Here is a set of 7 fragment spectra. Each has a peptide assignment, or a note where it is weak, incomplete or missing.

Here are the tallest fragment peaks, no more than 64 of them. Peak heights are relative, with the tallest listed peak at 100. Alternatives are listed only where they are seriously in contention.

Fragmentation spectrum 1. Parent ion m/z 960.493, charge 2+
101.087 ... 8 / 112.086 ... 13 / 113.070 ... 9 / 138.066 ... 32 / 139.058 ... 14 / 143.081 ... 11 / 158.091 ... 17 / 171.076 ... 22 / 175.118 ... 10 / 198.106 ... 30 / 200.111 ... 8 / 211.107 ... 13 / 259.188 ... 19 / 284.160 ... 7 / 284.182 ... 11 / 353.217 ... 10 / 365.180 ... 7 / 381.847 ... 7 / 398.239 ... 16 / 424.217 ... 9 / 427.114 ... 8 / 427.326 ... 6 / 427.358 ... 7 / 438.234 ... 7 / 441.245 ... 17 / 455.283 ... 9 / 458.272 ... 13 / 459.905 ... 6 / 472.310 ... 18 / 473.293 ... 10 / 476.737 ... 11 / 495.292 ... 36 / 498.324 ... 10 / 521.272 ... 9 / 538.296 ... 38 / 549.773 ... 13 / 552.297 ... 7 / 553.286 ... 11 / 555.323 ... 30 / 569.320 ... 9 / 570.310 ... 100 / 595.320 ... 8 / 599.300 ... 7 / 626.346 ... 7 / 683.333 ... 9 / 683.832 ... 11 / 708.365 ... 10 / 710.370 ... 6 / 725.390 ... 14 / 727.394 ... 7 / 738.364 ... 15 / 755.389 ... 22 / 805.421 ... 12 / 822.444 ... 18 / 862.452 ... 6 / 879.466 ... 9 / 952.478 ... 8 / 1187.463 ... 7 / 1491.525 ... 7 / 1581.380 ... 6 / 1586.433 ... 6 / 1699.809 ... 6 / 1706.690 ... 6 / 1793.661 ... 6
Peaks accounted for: 175.118 [y1 +R]; 458.272 [y4 +P[+15.9949]GL]; 555.323 [y5 +P]; 725.390 [y7 +P[+15.9949]G]; 822.444 [y8 +P]; 879.466 [y9 +G]; 455.283 [b3 +[+144.1021]-RGP]; 569.320 [b4 +N]; 626.346 [b5 +G]; 755.389 [b6 +E]; 549.773 [b11^2+]; 683.333 [b14^2+ +PP[+15.9949]G]; 158.091 [y1-NH3]; 441.245 [y4-NH3]; 538.296 [y5-NH3]; 595.320 [y6-NH3]; 708.365 [y7-NH3]; 805.421 [y8-NH3]; 552.297 [b4-NH3]; 738.364 [b6-NH3]; 476.737 [b9-H2O^2+]; 727.394 [a6]; 284.160 [P[+15.9949]GL internal]; 365.180 [PP[+15.9949]GP internal]; 112.086 [immonium R-NH3]; 683.832 [b14^2+ isotope]
Top candidate: [+144.1021]-RGPNGEAGSAGPP[+15.9949]GPP[+15.9949]GLR
Estimated confidence: likely, 75%
Runners-up: none of these (long shot, 25%)
Observed mass: 1918.971 Da

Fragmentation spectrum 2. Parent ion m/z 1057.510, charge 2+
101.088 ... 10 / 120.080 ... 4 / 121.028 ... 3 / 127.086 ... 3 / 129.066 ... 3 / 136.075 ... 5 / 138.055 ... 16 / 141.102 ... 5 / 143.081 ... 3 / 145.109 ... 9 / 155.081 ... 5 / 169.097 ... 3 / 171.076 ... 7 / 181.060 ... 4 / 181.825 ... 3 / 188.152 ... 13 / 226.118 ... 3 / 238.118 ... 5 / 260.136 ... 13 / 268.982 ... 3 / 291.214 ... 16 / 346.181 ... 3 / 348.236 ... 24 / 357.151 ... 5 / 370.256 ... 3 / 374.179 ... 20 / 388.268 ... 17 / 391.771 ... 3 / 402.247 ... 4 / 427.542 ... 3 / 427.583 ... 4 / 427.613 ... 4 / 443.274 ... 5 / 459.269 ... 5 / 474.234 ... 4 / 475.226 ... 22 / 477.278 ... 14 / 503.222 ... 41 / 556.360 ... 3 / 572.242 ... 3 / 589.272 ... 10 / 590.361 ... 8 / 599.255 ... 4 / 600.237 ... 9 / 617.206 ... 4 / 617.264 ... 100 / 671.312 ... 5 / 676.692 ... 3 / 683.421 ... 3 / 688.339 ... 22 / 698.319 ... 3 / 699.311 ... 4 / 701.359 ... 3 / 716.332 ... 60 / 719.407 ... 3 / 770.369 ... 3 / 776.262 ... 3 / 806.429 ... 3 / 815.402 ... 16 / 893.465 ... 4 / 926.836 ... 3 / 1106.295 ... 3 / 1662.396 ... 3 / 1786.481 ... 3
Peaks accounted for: 291.214 [y1 +K[+144.1021]]; 477.278 [y2 +E[+57.0215]]; 590.361 [y3 +L]; 719.407 [y4 +E]; 806.429 [y5 +S]; 893.465 [y6 +S]; 260.136 [b1 +[+144.1021]-D]; 374.179 [b2 +N]; 503.222 [b3 +E]; 617.264 [b4 +N]; 716.332 [b5 +V]; 815.402 [b6 +V]; 459.269 [y2-H2O]; 357.151 [b2-NH3]; 599.255 [b4-H2O]; 600.237 [b4-NH3]; 698.319 [b5-H2O]; 699.311 [b5-NH3]; 346.181 [a2]; 475.226 [a3]; 589.272 [a4]; 688.339 [a5]; 136.075 [immonium Y]; 145.109 [whole tag]
Top candidate: [+144.1021]-DNENVVNEYSSELE[+57.0215]K[+144.1021]
Estimated confidence: very likely, 90%
Calculated monoisotopic mass: 2113.0055 Da | Explained intensity: 66% | Taxon: Homo sapiens | Observed mass: 2113.005 Da

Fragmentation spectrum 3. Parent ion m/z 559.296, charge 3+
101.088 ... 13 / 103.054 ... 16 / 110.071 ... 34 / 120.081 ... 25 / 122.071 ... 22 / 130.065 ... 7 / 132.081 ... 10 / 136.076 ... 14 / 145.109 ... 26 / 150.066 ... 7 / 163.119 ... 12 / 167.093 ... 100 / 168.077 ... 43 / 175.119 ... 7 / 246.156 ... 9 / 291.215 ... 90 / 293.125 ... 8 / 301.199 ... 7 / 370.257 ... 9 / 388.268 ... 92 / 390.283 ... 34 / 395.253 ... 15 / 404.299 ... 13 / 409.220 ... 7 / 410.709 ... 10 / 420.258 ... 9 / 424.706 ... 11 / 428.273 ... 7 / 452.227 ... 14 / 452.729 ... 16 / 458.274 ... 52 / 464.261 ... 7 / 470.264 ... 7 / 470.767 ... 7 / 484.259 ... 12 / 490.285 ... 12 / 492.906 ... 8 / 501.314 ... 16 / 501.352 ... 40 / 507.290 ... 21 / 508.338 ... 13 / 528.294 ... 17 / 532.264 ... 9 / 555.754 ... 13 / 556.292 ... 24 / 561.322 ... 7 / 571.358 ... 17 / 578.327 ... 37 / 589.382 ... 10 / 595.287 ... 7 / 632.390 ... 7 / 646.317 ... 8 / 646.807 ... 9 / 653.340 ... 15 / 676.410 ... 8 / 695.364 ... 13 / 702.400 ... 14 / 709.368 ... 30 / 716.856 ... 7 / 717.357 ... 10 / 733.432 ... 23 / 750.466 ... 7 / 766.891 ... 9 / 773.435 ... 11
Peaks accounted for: 420.258 [y2 +K[+144.1021]E]; 507.290 [y3 +S]; 578.327 [y4 +A]; 709.368 [y5 +M]; 452.227 [y6^2+ +H[+57.0215]]; 716.856 [y11^2+]; 458.274 [b3 +[+144.1021]-VVD]; 571.358 [b4 +L]; 702.400 [b5 +M]; 773.435 [b6 +A]; 484.259 [b7^2+ +H[+57.0215]]; 110.071 [immonium H]; 145.109 [whole tag]; 452.729 [y6^2+ isotope]; 717.357 [y11^2+ isotope]
Top candidate: [+144.1021]-VVDLMAH[+57.0215]MASK[+144.1021]E
Estimated confidence: likely, 75%
Runners-up: none of these (long shot, 25%)
Observed mass: 1674.866 Da

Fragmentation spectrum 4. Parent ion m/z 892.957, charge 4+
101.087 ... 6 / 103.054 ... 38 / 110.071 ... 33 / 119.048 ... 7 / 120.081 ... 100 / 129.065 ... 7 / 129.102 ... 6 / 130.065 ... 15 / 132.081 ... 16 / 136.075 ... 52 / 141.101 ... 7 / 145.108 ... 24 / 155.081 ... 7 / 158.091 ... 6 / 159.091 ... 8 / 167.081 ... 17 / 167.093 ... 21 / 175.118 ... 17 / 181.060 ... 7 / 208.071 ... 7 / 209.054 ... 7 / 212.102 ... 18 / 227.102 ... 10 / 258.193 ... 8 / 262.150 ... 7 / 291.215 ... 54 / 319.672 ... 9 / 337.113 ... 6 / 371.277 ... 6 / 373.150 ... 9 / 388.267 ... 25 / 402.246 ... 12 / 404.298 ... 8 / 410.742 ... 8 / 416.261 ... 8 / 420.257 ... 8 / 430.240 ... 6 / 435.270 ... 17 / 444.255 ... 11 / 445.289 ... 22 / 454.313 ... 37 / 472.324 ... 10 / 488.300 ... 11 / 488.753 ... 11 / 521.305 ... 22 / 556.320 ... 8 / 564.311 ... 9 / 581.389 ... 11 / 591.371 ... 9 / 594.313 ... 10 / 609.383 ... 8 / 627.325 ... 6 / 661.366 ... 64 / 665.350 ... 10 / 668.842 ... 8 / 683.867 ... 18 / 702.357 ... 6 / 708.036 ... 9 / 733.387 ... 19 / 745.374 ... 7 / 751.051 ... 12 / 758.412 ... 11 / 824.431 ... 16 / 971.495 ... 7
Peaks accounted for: 175.118 [y1 +R]; 435.270 [y3 +LF]; 564.311 [y4 +E]; 661.366 [y5 +P]; 824.431 [y6 +Y]; 971.495 [y7 +F]; 444.255 [b3 +[+144.1021]-EGI]; 319.672 [b4^2+ +H[+57.0215]]; 683.867 [b9^2+]; 594.313 [b13^3+]; 665.350 [b15^3+ +VN]; 708.036 [b16^3+ +Q]; 751.051 [b17^3+ +E]; 158.091 [y1-NH3]; 416.261 [a3]; 227.102 [EP internal]; 402.246 [K[+144.1021]E internal]; 110.071 [immonium H]; 120.081 [immonium F]; 136.075 [immonium Y]; 145.108 [whole tag]
Top candidate: [+144.1021]-EGIH[+57.0215]AQQK[+144.1021]EPM[+15.9949]IGVNQELAYFYPELFR
Estimated confidence: toss-up, 45%
Runners-up: [+144.1021]-EGIH[+57.0215]AQQK[+144.1021]EP[+15.9949]MIGVNQELAYFYPELFR (long shot, 25%); none of these (long shot, 30%)
The peaks do not settle the modification site.
Observed mass: 3567.799 Da

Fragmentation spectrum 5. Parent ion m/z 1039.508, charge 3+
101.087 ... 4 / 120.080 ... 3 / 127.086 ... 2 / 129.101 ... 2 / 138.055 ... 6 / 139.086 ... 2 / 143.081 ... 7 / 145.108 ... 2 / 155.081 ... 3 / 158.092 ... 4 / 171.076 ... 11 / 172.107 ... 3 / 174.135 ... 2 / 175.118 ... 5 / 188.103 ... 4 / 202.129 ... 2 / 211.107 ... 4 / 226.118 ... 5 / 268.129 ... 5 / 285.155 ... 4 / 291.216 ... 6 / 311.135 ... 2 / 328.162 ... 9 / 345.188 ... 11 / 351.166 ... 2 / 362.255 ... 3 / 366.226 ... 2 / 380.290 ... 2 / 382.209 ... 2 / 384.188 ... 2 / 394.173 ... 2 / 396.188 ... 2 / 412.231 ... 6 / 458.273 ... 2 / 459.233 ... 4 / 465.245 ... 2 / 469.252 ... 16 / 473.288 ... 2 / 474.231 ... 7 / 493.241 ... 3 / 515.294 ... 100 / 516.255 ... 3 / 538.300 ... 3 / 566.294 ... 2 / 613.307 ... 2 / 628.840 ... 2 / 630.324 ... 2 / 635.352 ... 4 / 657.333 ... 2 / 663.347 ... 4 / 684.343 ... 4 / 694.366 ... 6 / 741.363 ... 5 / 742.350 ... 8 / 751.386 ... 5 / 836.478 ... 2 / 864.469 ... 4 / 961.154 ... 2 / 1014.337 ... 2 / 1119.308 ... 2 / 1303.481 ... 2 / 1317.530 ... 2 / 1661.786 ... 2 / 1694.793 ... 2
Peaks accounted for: 175.118 [y1 +R]; 345.188 [y3 +P[+15.9949]G]; 458.273 [y4 +L]; 515.294 [y5 +G]; 630.324 [y6 +D]; 493.241 [y10^2+]; 742.350 [y15^2+]; 202.129 [b1 +[+144.1021]-G]; 412.231 [b3 +PP[+15.9949]]; 469.252 [b4 +G]; 694.366 [b6 +PQ]; 751.386 [b7 +G]; 864.469 [b8 +L]; 158.092 [y1-NH3]; 328.162 [y3-NH3]; 174.135 [a1]; 836.478 [a8]; 127.086 [GP-CO internal]; 143.081 [P[+15.9949]G-CO internal]; 155.081 [GP internal]; 171.076 [P[+15.9949]G internal]; 211.107 [PP[+15.9949] internal]; 226.118 [PQ internal]; 268.129 [PP[+15.9949]G internal]; 396.188 [P[+15.9949]GPQ internal]; 566.294 [P[+15.9949]GPQGL internal]; 145.108 [whole tag]
Top candidate: [+144.1021]-GPP[+15.9949]GPQGLP[+15.9949]GLAGTAGEP[+15.9949]GRDGNPGSDGLP[+15.9949]GR
Estimated confidence: long shot, 20%
Runners-up: [+144.1021]-GPP[+15.9949]GPQGLP[+15.9949]GLAGTAGEPGRDGNP[+15.9949]GSDGLP[+15.9949]GR (long shot, 15%); none of these (likely, 65%)
The peaks do not settle the modification site.
Observed mass: 3115.502 Da

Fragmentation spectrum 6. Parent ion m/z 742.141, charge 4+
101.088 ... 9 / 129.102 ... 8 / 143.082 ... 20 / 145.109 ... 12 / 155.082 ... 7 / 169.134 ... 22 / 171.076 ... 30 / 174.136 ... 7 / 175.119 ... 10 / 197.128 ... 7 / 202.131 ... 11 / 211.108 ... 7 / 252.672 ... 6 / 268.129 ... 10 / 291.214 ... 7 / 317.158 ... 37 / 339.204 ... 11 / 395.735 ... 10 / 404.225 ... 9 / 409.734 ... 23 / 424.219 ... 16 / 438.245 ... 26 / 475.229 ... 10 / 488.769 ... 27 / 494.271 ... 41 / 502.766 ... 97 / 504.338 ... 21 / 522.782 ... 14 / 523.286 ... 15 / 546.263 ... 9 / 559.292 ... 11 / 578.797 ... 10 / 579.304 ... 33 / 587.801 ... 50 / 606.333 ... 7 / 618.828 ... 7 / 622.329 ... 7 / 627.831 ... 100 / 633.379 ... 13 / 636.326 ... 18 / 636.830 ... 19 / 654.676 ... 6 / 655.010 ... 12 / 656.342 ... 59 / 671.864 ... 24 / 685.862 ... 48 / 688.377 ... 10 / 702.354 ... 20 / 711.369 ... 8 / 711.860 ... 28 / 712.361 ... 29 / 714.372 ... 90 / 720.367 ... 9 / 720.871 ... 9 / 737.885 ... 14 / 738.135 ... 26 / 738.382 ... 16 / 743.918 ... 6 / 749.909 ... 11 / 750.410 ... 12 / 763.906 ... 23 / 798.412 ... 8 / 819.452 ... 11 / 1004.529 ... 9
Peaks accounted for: 175.119 [y1 +R]; 504.338 [y3 +GK[+144.1021]]; 252.672 [y3^2+]; 633.379 [y4 +E]; 819.452 [y6 +GE]; 494.271 [y8^2+ +PA]; 522.782 [y9^2+ +G]; 579.304 [y10^2+ +P[+15.9949]]; 627.831 [y11^2+ +P]; 656.342 [y12^2+ +G]; 720.367 [y13^2+ +Q]; 798.412 [y15^2+ +GV]; 654.676 [y19^3+]; 202.131 [b1 +[+144.1021]-G]; 317.158 [b2 +D]; 475.229 [b4 +TG]; 546.263 [b5 +A]; 409.734 [b6^2+ +K[+144.1021]]; 438.245 [b7^2+ +G]; 1004.529 [b8 +E]; 502.766 [b8^2+]; 559.292 [b9^2+ +P[+15.9949]]; 587.801 [b10^2+ +G]; 636.326 [b11^2+ +P]; 685.862 [b12^2+ +V]; 714.372 [b13^2+ +G]; 763.906 [b14^2+ +V]; 618.828 [y11-H2O^2+]; 711.369 [y13-H2O^2+]; 711.860 [y13-NH3^2+]; 578.797 [b10-H2O^2+]; 174.136 [a1]; 737.885 [precursor-NH3^4+]; 143.082 [P[+15.9949]G-CO internal]; 155.082 [GP internal]; 169.134 [PV-CO internal]; 171.076 [P[+15.9949]G internal]; 197.128 [PV internal]; 211.108 [PP[+15.9949] internal]; 268.129 [P[+15.9949]GP internal]; 424.219 [P[+15.9949]GPVG internal]; 523.286 [P[+15.9949]GPVGV internal]; 145.109 [whole tag]; 636.830 [b11^2+ isotope]; 655.010 [y19^3+ isotope]; 712.361 [y13-NH3^2+ isotope]; 720.871 [y13^2+ isotope]; 738.135 [precursor-NH3^4+ isotope]; 738.382 [precursor-NH3^4+ 2nd isotope]
Top candidate: [+144.1021]-GDTGAK[+144.1021]GEP[+15.9949]GPVGVQGPP[+15.9949]GPAGEEGK[+144.1021]R
Estimated confidence: likely, 75%
Runners-up: none of these (long shot, 25%)
Observed mass: 2964.535 Da

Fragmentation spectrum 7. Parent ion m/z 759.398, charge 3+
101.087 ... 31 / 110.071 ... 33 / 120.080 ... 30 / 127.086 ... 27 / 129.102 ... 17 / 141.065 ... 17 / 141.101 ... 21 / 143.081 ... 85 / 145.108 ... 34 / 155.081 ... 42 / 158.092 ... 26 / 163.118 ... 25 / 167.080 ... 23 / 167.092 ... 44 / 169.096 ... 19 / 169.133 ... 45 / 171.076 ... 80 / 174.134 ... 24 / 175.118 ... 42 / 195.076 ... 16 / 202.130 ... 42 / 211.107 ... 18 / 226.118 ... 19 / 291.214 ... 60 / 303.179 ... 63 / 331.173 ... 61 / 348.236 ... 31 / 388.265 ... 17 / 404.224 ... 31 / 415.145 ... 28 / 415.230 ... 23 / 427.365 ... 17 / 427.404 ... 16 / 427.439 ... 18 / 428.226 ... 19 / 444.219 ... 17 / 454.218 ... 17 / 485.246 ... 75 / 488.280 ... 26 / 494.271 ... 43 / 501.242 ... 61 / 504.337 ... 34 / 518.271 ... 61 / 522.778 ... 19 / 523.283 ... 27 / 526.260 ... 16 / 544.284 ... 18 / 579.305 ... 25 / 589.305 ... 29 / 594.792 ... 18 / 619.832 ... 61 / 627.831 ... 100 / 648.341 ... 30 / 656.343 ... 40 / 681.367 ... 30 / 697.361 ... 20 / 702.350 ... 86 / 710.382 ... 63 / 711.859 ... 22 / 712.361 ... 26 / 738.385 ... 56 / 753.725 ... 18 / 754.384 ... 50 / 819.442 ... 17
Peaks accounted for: 175.118 [y1 +R]; 504.337 [y3 +GK[+144.1021]]; 819.442 [y6 +GEE]; 494.271 [y8^2+ +PA]; 522.778 [y9^2+ +G]; 579.305 [y10^2+ +P[+15.9949]]; 627.831 [y11^2+ +P]; 656.343 [y12^2+ +G]; 202.130 [b1 +[+144.1021]-G]; 331.173 [b2 +E]; 428.226 [b3 +P]; 485.246 [b4 +G]; 681.367 [b6 +PV]; 738.385 [b7 +G]; 158.092 [y1-NH3]; 711.859 [y13-NH3^2+]; 174.134 [a1]; 303.179 [a2]; 753.725 [precursor-NH3^3+]; 226.118 [GPA internal]; 145.108 [whole tag]; 712.361 [y13-NH3^2+ isotope]
Top candidate: [+144.1021]-GEPGPVGVQGPP[+15.9949]GPAGEEGK[+144.1021]R
Estimated confidence: toss-up, 45%
Runners-up: [+144.1021]-GEP[+15.9949]GPVGVQGPPGPAGEEGK[+144.1021]R (long shot, 25%); none of these (long shot, 30%)
The peaks do not settle the modification site.
Observed mass: 2275.172 Da

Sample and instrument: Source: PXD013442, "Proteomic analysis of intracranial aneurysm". Taxonomy: Homo sapiens. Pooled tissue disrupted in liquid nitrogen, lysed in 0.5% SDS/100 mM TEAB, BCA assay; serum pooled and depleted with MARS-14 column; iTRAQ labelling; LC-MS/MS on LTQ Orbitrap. Sample conditions: material: brain vessel tissue; groups in itraq mix: control and three intracranial aneurysm subgroups (pooled). Enzyme used for proteolysis: trypsin. MS/MS on LTQ Orbitrap, fragmentation by HCD.